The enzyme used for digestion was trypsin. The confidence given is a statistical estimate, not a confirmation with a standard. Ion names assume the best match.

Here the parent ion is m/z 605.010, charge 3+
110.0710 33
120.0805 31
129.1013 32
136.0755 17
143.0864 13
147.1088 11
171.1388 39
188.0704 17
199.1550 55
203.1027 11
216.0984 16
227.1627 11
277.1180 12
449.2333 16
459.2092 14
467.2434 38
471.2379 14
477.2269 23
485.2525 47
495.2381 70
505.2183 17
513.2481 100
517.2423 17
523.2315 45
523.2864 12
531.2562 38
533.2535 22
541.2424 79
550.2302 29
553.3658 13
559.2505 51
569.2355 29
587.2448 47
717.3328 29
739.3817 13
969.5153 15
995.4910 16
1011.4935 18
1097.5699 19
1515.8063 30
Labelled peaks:
- H immonium, 110.0710
- F immonium, 120.0805
- Y immonium, 136.0755
- y8++, 485.2525
- y8, 969.5153
- y9, 1097.5699
- y13, 1515.8063
Putative IDs:
* VVVPIAHQFINLSGYR, probability 60%
* another sequence or form, probability 40%